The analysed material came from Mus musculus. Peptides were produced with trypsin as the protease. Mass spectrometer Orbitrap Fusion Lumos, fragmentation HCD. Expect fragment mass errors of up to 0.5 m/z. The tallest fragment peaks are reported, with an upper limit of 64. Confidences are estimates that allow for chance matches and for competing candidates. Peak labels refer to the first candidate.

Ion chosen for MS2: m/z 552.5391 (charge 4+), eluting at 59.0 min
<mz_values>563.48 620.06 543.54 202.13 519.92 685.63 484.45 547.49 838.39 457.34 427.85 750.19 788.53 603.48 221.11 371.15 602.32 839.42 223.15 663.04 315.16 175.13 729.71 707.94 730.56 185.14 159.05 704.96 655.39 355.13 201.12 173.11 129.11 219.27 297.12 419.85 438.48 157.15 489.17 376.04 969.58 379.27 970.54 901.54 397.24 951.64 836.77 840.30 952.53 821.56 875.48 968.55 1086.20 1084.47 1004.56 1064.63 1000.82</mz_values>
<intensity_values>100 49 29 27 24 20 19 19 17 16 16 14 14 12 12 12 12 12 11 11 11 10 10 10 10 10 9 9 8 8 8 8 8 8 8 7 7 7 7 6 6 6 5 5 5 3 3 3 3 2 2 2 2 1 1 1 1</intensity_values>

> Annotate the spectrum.
175.13 [y1 +R], 427.85 [y7^2], 484.45 [y8^2 +L], 519.92 [y9^2 +A], 563.48 [y10^2 +S], 376.04 [y10^3], 620.06 [y11^2 +L], 685.63 [y12^2 +M], 457.34 [y12^3], 750.19 [y13^2 +E], 129.11 [b2 +GA], 379.27 [b4 +HL], 355.13 [b7^2 +TTQ], 838.39 [b8 +E], 419.85 [b8^2], 969.58 [b9 +M], 157.15 [y1-H2O], 839.42 [b8 13C]

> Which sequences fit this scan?
GAHLTTQEMLSALASHIRDR, firm, 99%

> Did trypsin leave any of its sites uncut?
1 skipped, after R18.

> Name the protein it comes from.
Large ribosomal subunit protein mL53 (Mrpl53, Q9D1H8), residues 78 to 97.

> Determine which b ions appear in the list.
b2, b4, b7, b8 and b9.